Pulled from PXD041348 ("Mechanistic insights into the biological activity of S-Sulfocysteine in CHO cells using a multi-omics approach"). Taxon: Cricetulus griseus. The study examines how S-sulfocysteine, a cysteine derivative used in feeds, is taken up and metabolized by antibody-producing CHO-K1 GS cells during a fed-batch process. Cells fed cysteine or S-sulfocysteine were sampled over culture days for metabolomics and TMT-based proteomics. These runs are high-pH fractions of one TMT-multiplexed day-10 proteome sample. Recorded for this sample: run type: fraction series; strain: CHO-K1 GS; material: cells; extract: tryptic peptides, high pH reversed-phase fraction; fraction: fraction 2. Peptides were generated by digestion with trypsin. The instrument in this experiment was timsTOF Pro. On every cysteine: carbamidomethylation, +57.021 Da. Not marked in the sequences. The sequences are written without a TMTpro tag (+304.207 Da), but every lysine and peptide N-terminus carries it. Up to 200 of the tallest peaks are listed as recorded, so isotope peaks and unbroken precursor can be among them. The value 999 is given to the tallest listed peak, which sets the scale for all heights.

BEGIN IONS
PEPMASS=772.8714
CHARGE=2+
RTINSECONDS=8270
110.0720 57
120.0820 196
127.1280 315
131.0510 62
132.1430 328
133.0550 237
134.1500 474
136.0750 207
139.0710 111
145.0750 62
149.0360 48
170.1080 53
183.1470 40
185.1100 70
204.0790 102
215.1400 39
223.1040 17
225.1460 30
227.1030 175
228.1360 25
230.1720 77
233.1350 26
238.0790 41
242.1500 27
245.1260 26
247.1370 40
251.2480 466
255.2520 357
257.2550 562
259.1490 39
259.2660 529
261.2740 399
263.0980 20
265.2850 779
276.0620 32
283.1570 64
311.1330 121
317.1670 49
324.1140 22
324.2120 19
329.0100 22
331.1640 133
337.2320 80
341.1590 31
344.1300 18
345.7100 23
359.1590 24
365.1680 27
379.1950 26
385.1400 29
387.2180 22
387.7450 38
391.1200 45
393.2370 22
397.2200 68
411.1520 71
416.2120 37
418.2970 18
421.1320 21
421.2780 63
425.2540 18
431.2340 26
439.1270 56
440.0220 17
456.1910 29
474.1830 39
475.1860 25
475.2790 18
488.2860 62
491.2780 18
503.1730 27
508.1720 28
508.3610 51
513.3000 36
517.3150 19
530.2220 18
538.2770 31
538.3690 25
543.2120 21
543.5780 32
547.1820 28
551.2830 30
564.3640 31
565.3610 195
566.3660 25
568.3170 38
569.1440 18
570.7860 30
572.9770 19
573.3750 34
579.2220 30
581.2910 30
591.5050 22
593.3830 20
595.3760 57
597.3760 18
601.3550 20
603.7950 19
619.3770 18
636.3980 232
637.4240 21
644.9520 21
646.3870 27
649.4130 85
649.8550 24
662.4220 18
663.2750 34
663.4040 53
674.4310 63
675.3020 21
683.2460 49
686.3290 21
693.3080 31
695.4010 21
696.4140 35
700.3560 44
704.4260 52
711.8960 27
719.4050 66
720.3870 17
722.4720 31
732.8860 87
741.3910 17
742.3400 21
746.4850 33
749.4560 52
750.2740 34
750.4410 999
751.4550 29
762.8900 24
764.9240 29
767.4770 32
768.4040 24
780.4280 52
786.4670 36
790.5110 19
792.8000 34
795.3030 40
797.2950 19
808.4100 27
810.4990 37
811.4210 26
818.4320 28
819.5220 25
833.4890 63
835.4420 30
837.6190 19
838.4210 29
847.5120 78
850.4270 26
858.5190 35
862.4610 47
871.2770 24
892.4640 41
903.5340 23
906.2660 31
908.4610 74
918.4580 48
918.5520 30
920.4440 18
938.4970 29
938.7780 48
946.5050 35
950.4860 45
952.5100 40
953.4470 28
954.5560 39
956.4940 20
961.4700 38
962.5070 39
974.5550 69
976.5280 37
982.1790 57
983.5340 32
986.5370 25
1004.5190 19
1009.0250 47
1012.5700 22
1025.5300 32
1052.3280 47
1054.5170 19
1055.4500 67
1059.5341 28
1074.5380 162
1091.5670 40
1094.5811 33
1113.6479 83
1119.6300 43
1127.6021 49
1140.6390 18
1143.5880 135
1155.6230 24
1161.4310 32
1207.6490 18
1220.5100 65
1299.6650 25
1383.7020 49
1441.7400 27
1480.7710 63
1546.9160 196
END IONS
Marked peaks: 223.1040 is y2, 795.3030 is y7, 418.2970 is b1, 565.3610 is b2, 636.3980 is b3, 750.4410 is b4, 847.5120 is b5, 976.5280 is b6, 1091.5670 is b7, 1074.5380 is b7-NH3, 120.0820 is Imm-F, 127.1280 is tag reporter, 132.1430 is tag reporter, 134.1500 is tag reporter, 566.3660 is b2 isotope
Peptide matches:
1. IFANPEDCAGF, probability 95%
Mods: only the fixed ones | Error: -1.2 ppm | Bonds covered: 8 of 10 | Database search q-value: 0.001 | Observed mass: 1543.728 Da